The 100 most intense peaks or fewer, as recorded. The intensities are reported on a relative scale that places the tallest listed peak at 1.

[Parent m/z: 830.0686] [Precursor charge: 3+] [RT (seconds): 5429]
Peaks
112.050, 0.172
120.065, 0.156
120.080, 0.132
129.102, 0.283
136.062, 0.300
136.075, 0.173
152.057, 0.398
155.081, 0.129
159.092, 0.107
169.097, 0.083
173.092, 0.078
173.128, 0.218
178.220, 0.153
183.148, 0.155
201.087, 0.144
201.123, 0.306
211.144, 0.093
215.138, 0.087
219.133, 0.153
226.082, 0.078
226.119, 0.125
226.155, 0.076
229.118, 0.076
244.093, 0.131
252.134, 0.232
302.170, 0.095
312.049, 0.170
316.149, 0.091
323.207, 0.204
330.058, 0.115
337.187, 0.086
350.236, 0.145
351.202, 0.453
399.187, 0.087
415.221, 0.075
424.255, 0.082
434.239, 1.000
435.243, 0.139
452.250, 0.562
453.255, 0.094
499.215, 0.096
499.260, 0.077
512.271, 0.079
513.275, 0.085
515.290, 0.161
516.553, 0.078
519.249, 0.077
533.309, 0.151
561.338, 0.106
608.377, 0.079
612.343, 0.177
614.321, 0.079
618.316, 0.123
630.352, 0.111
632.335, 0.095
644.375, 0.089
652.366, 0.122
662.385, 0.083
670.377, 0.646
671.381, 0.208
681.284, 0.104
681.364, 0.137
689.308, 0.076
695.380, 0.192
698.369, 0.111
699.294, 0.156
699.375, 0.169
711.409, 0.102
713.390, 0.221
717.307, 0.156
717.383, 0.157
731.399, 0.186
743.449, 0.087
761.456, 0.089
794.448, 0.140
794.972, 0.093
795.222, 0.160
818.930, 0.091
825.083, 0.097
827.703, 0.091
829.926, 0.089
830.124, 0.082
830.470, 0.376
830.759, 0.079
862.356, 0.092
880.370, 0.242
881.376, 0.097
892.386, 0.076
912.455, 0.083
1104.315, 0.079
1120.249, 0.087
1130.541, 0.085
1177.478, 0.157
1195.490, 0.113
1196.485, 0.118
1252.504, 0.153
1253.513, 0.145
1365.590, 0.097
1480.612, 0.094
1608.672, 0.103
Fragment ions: 120.07 [y1] | 219.13 [y2] | 670.38 [y7] | 201.09 [b2] | 717.31 [b8] | 880.37 [b9] | 1195.49 [b11] | 1252.50 [b12] | 1365.59 [b13] | 1480.61 [b14] | 1608.67 [b15] | 201.12 [y2-18] | 302.17 [y3-18] | 652.37 [y7-18] | 699.29 [b8-18] | 862.36 [b9-18] | 1177.48 [b11-18] | 173.09 [a2] | 689.31 [a8] | 252.13 [int PPG] | 351.20 [int PPGV] | 452.25 [int PPGVT] | 561.34 [int PLPPGV] | 136.08 [imm Y] | 159.09 [imm W] | 453.26 [int PPGVT isotope] | 671.38 [y7 isotope] | 881.38 [b9 isotope] | 1196.49 [b11 isotope] | 1253.51 [b12 isotope]
Sequences that fit:
1) AETSDGGVYWEGIDQPLPPGVTVT [0.99]
Modifications: none
Formula: C111H166N26O39
Calculated monoisotopic mass: 2487.1805 Da
Error: +1.4 ppm
Bond coverage: 11 of 23
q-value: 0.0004
Taxon: Homo sapiens
Measured neutral mass: 2487.184 Da
Order taken from the database: A1-E2, T3-V8, W10-E11, P16-L17, P18-T22

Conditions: Sample: Homo sapiens. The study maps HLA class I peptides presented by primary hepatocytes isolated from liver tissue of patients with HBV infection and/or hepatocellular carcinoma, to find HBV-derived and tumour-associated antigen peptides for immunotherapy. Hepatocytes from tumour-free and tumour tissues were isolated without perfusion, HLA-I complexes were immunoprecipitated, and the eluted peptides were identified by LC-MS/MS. No enzymatic digestion preceded the measurement of these peptides. These are HCD spectra acquired on Orbitrap Fusion Lumos.